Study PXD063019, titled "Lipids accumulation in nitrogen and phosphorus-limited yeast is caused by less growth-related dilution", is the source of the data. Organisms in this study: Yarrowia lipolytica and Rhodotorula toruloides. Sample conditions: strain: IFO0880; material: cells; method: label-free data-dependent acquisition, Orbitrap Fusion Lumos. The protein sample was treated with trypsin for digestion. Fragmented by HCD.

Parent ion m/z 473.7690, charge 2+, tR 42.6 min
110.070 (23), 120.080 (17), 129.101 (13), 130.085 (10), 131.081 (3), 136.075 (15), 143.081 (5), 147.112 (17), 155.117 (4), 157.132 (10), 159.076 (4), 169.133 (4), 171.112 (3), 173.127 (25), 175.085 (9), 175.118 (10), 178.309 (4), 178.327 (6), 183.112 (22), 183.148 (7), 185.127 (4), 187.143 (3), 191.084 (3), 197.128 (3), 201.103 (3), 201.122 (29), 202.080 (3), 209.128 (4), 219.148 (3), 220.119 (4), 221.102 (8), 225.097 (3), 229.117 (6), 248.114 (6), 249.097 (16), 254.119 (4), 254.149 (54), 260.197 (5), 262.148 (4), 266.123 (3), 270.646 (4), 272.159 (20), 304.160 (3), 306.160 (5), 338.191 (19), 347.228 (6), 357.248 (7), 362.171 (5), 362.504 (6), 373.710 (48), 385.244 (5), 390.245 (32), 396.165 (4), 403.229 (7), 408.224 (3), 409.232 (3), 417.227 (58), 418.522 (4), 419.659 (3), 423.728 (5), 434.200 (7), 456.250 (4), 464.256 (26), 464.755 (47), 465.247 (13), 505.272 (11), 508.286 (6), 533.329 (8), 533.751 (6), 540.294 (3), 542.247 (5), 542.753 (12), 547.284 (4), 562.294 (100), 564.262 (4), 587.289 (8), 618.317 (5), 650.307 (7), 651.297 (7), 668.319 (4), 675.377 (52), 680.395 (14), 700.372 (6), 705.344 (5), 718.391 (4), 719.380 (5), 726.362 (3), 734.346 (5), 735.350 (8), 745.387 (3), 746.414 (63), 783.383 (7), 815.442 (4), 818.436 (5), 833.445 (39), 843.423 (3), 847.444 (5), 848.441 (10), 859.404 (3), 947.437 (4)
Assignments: y_1+ +K (147.11), y_3+ +SR (390.25), y_4+ +D (505.27), y_5+ +G (562.29), y_6+ +L (675.38), y_6++ (338.19), y_7+ +A (746.41), y_7++ (373.71), y_8+ +S (833.45), y_8++ (417.23), b_2+ +LS (201.12), b_3+ +A (272.16), b_4+ +L (385.24), y_1-H2O+ (129.10), y_1-NH3+ (130.09), y_8-H2O+ (815.44), y_8-H2O++ (408.22), b_2-H2O+ (183.11), b_3-H2O+ (254.15), a_2+ (173.13), a_4+ (357.25), internal-SA-CO (131.08), internal-AL-CO (157.13), internal-SA (159.08), internal-LG (171.11), internal-AL (185.13)
Ranked matches:
- LSALGDSRK (high)
Elemental formula: C39H71N13O14; Mass error: -0.9 ppm; Share of listed intensity explained: 56%; Neutral mass: 945.523 Da; Specificity: one end was not made by the enzyme